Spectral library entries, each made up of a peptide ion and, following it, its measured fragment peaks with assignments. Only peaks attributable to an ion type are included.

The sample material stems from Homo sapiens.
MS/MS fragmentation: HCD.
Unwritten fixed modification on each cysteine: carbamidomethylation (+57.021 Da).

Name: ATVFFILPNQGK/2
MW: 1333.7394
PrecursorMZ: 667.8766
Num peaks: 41
120.081 25 imm(F)
129.102 4 y1-H2O
145.097 4 a2
155.081 9 b2-H2O
173.092 6 b2
173.128 3 TV-CO internal
201.123 3 TV internal
204.134 5 y2
212.103 8 PN internal
219.149 12 VF-CO internal
233.165 5 FI-CO internal
247.143 11 VF internal
254.149 46 b3-H2O
261.159 3 FI internal
267.149 16 FF-CO internal
272.160 5 b3
295.144 16 FF internal
314.182 8 y3-H2O
315.164 10 y3-NH3
330.181 6 TVF-H2O internal
332.193 11 y3
340.161 14 PNQ internal
348.191 3 TVF internal
391.234 4 a4
394.214 5 VFF internal
397.183 4 PNQG internal
401.217 5 b4-H2O
408.227 5 FFI internal
419.229 3 b4
429.208 5 y4-NH3
446.235 8 y4
453.243 3 LPNQ internal
526.263 14 y5-NH3
543.288 100 y5
548.284 5 b5-H2O
639.352 4 y6-NH3
656.371 35 y6
661.371 3 b6-H2O
769.456 17 y7
916.523 15 y8
1063.593 7 y9
Estimated confidence: 99%